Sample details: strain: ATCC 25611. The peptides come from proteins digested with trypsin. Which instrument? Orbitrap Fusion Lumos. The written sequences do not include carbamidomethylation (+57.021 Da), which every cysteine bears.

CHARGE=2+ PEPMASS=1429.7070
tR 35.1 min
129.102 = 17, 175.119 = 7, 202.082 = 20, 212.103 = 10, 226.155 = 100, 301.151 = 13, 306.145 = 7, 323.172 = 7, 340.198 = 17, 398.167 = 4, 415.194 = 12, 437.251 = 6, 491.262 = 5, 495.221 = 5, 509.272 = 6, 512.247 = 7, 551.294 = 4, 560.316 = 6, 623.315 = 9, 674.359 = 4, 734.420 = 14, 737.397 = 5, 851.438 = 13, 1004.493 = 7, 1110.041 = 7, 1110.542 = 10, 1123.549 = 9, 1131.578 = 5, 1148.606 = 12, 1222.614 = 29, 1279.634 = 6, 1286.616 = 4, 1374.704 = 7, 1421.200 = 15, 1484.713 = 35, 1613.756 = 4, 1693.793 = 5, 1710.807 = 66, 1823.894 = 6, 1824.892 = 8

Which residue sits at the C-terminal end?
Arginine (R).

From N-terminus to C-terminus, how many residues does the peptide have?
Number of residues: 27.

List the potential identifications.
SNVNPKPNPSLPEPTYSNTFNGTGGIR
Conf.: 99%

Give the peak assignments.
175.12 y1+, 202.08 b2+, 212.10 internal NP, 226.16 internal PK, 301.15 b3+, 340.20 internal NPK, 398.17 b4-NH3+, 415.19 b4+, 437.25 internal NPKP, 495.22 b5-NH3+, 509.27 internal PNPSL, 512.25 b5+, 560.32 y6+, 623.32 b6-NH3+, 674.36 y7+, 737.40 b7+, 851.44 b8+, 1004.49 y19++, 1110.04 y21++, 1110.54 y21++ M+1, 1123.55 y11+, 1131.58 b11-NH3+, 1148.61 b11+, 1222.61 y23++, 1279.63 y24++, 1286.62 y12+, 1374.70 b13+, 1421.20 precursor-NH3++, 1484.71 y14+, 1613.76 y15+, 1693.79 y16-NH3+, 1710.81 y16+, 1823.89 y17+, 1824.89 y17+ M+1

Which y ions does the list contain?
y1, y6, y7, y11, y12, y14, y15, y16, y17, y19, y21, y23 and y24.